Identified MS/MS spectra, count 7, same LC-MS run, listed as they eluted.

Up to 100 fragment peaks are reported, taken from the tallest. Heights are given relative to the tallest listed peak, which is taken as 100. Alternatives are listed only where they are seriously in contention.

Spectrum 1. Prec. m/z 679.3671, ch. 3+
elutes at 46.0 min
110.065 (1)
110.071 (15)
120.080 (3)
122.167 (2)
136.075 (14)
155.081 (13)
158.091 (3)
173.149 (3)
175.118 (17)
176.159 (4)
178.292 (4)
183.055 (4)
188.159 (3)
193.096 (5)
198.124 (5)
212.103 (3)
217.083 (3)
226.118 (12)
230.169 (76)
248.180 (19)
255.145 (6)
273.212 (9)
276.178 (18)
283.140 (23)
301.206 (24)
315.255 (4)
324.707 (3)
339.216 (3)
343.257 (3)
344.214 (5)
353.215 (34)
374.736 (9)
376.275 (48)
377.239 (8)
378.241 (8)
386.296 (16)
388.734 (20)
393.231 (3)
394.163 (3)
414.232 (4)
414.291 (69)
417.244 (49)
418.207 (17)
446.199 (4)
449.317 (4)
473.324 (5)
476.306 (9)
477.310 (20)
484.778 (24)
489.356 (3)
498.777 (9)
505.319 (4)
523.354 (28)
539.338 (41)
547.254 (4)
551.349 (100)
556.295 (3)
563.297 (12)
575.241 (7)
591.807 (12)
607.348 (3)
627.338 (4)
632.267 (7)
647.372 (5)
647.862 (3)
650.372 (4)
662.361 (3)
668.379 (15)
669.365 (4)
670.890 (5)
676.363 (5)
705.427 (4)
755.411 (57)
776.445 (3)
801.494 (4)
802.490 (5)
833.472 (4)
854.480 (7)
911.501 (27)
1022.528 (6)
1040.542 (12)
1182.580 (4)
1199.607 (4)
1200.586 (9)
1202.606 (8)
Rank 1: (+229.16)-AIHPGAGYEGVSEYK(+229.16)
Conf.: very high
Molecular formula: C87[13C]8H144N20[15N]2O27
Calculated mass: 2035.0780 Da
Taxon: Mus musculus
Peaks accounted for: 376.275 [y1] | 539.338 [y2] | 668.379 [y3] | 755.411 [y4] | 854.480 [y5] | 911.501 [y6] | 1040.542 [y7] | 301.206 [b1] | 414.291 [b2] | 551.349 [b3] | 276.178 [b3^2+] | 324.707 [b4^2+] | 705.427 [b5] | 353.215 [b5^2+] | 388.734 [b6^2+] | 417.244 [b7^2+] | 498.777 [b8^2+] | 563.297 [b9^2+] | 591.807 [b10^2+] | 650.372 [y3-H2O] | 1022.528 [y7-H2O] | 344.214 [b5-H2O^2+] | 273.212 [a1] | 386.296 [a2] | 523.354 [a3] | 155.081 [int PG] | 217.083 [int SE] | 226.118 [int PGA] | 283.140 [int PGAG] | 446.199 [int PGAGY] | 575.241 [int PGAGYE] | 110.071 [immonium H] | 136.075 [immonium Y] | 230.169 [tag ion]

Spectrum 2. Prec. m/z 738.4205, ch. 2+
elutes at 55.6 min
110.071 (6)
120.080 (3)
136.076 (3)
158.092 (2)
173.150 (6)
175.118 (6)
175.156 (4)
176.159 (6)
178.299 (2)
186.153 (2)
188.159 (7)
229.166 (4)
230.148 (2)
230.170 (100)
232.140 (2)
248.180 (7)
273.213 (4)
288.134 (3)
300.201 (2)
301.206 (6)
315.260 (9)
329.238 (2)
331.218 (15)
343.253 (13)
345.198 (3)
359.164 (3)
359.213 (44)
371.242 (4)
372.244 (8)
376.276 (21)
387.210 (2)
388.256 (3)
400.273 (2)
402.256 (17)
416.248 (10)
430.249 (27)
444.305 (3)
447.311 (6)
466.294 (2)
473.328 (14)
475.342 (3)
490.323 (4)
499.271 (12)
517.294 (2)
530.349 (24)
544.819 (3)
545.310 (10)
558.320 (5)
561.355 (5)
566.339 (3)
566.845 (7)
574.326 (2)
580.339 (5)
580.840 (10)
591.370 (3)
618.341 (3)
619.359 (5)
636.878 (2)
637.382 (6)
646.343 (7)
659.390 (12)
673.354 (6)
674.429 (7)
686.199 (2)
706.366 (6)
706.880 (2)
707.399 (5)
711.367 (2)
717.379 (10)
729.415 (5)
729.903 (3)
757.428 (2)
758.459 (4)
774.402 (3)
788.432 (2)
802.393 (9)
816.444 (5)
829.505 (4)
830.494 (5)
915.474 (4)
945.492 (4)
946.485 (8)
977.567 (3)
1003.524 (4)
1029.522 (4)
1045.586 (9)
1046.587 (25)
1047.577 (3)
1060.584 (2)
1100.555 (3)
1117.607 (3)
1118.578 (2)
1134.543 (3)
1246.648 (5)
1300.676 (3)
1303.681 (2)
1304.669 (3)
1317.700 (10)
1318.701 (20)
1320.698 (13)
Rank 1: (+229.16)-WEQELNAK(+229.16)
Conf.: high
Molecular formula: C61[13C]8H108N14[15N]2O19
Calculated mass: 1474.8186 Da
Peaks accounted for: 376.276 [y1] | 447.311 [y2] | 561.355 [y3] | 1060.584 [y7] | 416.248 [b1] | 673.354 [b3] | 802.393 [b4] | 915.474 [b5] | 1029.522 [b6] | 1100.555 [b7] | 388.256 [a1] | 517.294 [a2] | 774.402 [a4] | 729.415 [precursor-H2O^2+] | 729.903 [precursor-NH3^2+] | 230.170 [tag ion]

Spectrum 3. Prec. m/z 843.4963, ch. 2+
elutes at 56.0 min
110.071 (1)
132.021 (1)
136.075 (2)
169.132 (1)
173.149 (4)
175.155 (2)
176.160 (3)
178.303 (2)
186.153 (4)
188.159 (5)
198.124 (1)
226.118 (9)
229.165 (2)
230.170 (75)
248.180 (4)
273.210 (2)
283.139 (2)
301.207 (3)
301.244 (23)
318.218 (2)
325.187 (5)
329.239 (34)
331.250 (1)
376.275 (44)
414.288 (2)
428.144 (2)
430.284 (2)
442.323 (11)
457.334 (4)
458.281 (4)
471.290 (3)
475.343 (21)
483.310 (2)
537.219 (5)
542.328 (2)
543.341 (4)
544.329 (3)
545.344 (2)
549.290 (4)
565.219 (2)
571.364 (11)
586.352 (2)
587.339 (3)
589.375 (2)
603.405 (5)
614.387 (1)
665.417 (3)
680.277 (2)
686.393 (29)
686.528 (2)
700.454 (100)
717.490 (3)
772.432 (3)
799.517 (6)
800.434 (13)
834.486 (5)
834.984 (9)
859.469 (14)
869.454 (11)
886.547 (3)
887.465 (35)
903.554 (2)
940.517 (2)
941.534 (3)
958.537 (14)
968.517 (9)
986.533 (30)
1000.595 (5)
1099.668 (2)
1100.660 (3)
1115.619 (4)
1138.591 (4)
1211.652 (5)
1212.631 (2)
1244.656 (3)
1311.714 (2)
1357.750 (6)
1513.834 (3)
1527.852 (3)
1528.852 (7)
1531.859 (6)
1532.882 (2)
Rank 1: (+229.16)-VLEDNSVPQVK(+229.16)
Conf.: very high
Molecular formula: C69[13C]8H130N16[15N]2O23
Calculated mass: 1684.9765 Da
Taxon: Mus musculus
Peaks accounted for: 376.275 [y1] | 475.343 [y2] | 603.405 [y3] | 700.454 [y4] | 799.517 [y5] | 886.547 [y6] | 1000.595 [y7] | 1115.619 [y8] | 1244.656 [y9] | 1357.750 [y10] | 329.239 [b1] | 442.323 [b2] | 571.364 [b3] | 686.393 [b4] | 800.434 [b5] | 887.465 [b6] | 986.533 [b7] | 1211.652 [b9] | 457.334 [y2-H2O] | 869.454 [b6-H2O] | 968.517 [b7-H2O] | 301.244 [a1] | 859.469 [a6] | 958.537 [a7] | 834.486 [precursor-H2O^2+] | 834.984 [precursor-NH3^2+] | 198.124 [int PQ-CO] | 226.118 [int PQ] | 325.187 [int VPQ] | 230.170 [tag ion]

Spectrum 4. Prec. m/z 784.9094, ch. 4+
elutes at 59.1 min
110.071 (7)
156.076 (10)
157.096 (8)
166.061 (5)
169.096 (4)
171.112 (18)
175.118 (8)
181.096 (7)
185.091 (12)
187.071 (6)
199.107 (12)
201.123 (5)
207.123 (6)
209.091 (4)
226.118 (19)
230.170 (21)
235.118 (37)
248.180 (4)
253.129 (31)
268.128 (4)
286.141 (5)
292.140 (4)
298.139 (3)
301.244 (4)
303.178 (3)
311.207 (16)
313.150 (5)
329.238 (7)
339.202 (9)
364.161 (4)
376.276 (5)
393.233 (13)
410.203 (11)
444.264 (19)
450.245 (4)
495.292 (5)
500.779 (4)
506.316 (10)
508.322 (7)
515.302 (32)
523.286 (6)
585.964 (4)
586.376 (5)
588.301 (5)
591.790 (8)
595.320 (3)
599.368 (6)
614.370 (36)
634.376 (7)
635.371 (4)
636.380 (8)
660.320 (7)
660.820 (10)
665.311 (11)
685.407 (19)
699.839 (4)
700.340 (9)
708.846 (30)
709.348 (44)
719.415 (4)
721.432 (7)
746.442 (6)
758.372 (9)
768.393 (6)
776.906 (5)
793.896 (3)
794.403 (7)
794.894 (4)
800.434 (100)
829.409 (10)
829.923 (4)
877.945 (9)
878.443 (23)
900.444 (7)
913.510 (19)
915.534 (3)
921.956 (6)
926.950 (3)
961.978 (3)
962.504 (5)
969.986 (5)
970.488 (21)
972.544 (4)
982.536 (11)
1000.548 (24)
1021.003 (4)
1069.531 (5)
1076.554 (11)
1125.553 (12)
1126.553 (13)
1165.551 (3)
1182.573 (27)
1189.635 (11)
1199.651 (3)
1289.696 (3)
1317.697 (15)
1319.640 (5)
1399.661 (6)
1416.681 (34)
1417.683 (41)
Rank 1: (+229.16)-VDAVADLSPTPSPAGIPHGPQAAGNHFQR
Conf.: very high
Molecular formula: C135[13C]4H215N40[15N]O42
Calculated mass: 3135.6053 Da
Taxon: Mus musculus
Peaks accounted for: 175.118 [y1] | 303.178 [y2] | 450.245 [y3] | 758.372 [y6] | 829.409 [y7] | 900.444 [y8] | 1125.553 [y10] | 1182.573 [y11] | 591.790 [y11^2+] | 1319.640 [y12] | 660.320 [y12^2+] | 1416.681 [y13] | 708.846 [y13^2+] | 793.896 [y15^2+] | 877.945 [y17^2+] | 969.986 [y19^2+] | 329.238 [b1] | 444.264 [b2] | 515.302 [b3] | 614.370 [b4] | 685.407 [b5] | 800.434 [b6] | 913.510 [b7] | 1000.548 [b8] | 1165.551 [y11-NH3] | 1399.661 [y13-NH3] | 982.536 [b8-H2O] | 301.244 [a1] | 586.376 [a4] | 157.096 [int SP-CO] | 169.096 [int PA] | 171.112 [int AV] | 181.096 [int PT-H2O] | 185.091 [int SP] | 187.071 [int DA] | 199.107 [int PT] | 201.123 [int LS] | 207.123 [int PH-CO] | 226.118 [int PQ] | 235.118 [int PH] | 286.141 [int DAV] | 292.140 [int PHG] | 313.150 [int SPAG] | 339.202 [int PAGI] | 410.203 [int PSPAG] | 523.286 [int PSPAGI] | 110.071 [immonium H] | 230.170 [tag ion] | 660.820 [y12^2+ iso1] | 709.348 [y13^2+ iso1] | 1126.553 [y10 iso1] | 1417.683 [y13 iso1]

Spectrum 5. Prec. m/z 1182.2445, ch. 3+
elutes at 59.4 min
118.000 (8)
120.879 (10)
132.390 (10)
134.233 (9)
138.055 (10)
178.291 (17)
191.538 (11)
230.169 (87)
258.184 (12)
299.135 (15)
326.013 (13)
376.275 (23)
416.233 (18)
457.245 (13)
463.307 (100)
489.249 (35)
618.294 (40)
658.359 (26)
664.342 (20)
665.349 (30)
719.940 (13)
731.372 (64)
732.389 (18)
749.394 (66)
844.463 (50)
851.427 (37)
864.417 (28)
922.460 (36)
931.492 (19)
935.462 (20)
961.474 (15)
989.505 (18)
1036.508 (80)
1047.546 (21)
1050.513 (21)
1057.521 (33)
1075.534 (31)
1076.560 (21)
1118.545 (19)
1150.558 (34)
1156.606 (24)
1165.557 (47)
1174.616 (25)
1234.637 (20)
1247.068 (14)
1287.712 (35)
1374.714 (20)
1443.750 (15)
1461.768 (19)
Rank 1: (+229.16)-GSDELLSGSVLSSPNSNM(+15.99)SGM(+15.99)VVTANGNDSK(+229.16)
Conf.: high
Molecular formula: C138[13C]8H244N38[15N]2O57S2
Calculated mass: 3543.7075 Da
Taxon: Mus musculus
Peaks accounted for: 376.275 [y1] | 463.307 [y2] | 749.394 [y5] | 489.249 [b3] | 618.294 [b4] | 731.372 [b5] | 844.463 [b6] | 931.492 [b7] | 1075.534 [b9] | 1174.616 [b10] | 1287.712 [b11] | 1374.714 [b12] | 1461.768 [b13] | 1057.521 [b9-H2O] | 1156.606 [b10-H2O] | 1443.750 [b13-H2O] | 1047.546 [a9] | 299.135 [int SPN] | 230.169 [tag ion]

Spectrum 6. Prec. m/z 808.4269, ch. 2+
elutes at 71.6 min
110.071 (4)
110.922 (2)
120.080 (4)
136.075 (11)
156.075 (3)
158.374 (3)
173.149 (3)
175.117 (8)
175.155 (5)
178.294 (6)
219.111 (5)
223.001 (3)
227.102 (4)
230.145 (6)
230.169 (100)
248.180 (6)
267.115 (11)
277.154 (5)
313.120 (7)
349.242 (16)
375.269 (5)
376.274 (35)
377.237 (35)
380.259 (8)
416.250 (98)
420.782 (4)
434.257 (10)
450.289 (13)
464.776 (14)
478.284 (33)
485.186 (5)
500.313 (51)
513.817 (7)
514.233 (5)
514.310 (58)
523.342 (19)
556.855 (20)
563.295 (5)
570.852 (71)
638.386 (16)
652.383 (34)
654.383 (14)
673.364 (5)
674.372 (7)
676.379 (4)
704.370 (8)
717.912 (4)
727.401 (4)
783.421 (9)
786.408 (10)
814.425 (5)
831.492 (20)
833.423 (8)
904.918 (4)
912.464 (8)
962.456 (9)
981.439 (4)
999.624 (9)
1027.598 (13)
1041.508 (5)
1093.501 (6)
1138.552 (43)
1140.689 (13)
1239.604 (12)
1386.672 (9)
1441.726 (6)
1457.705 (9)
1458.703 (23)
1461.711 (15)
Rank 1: (+229.16)-FTPEEEMFK(+229.16)
Conf.: very high
Molecular formula: C69[13C]8H116N12[15N]2O21S
Calculated mass: 1614.8369 Da
Peaks accounted for: 376.274 [y1] | 523.342 [y2] | 654.383 [y3] | 783.421 [y4] | 912.464 [y5] | 1041.508 [y6] | 1138.552 [y7] | 1239.604 [y8] | 377.237 [b1] | 478.284 [b2] | 704.370 [b4] | 833.423 [b5] | 962.456 [b6] | 1093.501 [b7] | 349.242 [a1] | 450.289 [a2] | 676.379 [a4] | 485.186 [int PEEE] | 120.080 [immonium F] | 230.169 [tag ion]

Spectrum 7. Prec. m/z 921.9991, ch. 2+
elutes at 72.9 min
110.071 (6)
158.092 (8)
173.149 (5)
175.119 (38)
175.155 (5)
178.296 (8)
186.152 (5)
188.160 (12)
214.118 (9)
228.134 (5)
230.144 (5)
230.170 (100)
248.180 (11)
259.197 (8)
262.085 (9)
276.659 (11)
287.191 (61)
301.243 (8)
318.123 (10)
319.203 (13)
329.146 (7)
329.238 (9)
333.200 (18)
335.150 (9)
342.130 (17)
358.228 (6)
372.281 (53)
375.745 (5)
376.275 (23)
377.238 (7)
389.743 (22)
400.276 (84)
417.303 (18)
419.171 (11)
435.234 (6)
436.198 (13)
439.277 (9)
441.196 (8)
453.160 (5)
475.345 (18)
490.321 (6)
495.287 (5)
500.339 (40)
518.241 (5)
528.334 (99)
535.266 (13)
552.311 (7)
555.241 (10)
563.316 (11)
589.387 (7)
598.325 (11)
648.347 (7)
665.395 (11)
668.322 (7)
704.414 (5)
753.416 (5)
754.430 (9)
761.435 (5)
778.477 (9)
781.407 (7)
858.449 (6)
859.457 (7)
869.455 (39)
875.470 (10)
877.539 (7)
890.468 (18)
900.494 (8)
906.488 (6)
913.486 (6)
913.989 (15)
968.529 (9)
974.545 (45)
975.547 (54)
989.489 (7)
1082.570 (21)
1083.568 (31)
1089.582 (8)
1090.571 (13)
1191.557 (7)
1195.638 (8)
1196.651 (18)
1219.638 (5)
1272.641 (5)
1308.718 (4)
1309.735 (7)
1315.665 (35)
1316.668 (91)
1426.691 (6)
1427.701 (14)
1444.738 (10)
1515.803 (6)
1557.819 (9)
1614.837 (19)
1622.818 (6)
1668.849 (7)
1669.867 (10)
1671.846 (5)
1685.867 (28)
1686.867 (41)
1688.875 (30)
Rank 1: (+229.16)-GLQPEDVNLLVTC(+57.02)R
Conf.: very high
Molecular formula: C76[13C]4H136N21[15N]O25S
Calculated mass: 1841.9872 Da
Peaks accounted for: 175.119 [y1] | 335.150 [y2] | 436.198 [y3] | 535.266 [y4] | 648.347 [y5] | 761.435 [y6] | 875.470 [y7] | 974.545 [y8] | 1315.665 [y11] | 287.191 [b1] | 400.276 [b2] | 528.334 [b3] | 754.430 [b5] | 869.455 [b6] | 968.529 [b7] | 1082.570 [b8] | 158.092 [y1-NH3] | 318.123 [y2-NH3] | 419.171 [y3-NH3] | 518.241 [y4-NH3] | 858.449 [y7-NH3] | 1426.691 [y12-NH3] | 259.197 [a1] | 372.281 [a2] | 500.339 [a3] | 913.486 [precursor-NH3^2+] | 214.118 [int VN] | 228.134 [int NL] | 262.085 [int TC(+57.02)] | 329.146 [int DVN] | 342.130 [int PED] | 441.196 [int PEDV] | 555.241 [int PEDVN] | 668.322 [int PEDVNL] | 230.170 [tag ion] | 859.457 [y7-NH3 iso1] | 975.547 [y8 iso1]

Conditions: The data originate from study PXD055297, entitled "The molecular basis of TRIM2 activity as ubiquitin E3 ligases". Organisms in this study: Homo sapiens and Mus musculus. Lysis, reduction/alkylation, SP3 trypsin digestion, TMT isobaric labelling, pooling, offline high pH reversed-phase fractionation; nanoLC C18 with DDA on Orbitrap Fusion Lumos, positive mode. Sample details: method: TMT isobaric labelling, high pH reversed-phase fractionation, nanoLC-MS/MS DDA; fraction: fraction 11. Enzyme: trypsin. The data were collected using HCD fragmentation.